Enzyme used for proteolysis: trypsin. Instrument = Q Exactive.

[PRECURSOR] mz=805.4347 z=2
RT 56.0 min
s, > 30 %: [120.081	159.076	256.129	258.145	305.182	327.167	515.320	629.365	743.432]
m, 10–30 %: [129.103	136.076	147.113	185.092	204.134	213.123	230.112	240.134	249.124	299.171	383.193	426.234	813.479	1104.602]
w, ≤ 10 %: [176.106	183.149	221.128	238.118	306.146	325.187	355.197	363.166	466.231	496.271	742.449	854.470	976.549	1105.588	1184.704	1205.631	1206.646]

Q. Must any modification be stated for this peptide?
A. Modifications to report: none.

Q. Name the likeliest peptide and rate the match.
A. TGVFTGAYAINPLTGK (confident)

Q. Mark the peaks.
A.
- y1, 147.113
- y2, 204.134
- y3, 305.182
- y5, 515.320
- y6, 629.365
- y7, 742.449
- y8, 813.479
- y9, 976.549
- y11, 1104.602
- b2, 159.076
- b3, 258.145
- y1-H2O, 129.103
- b3-H2O, 240.134
- int. FT-CO, 221.128
- int. TGA, 230.112
- int. FT, 249.124
- int. AIN, 299.171
- int. FTG, 306.146
- int. INP, 325.187
- int. GAYA, 363.166
- imm(F), 120.081
- imm(Y), 136.076
Another precursor seems to contribute: SPAAVLSLQPGDIITK, charge 2, m/z 805.46; its peaks: b2 185.092, b3 256.129, b4 327.167, b5 426.234, y7 743.432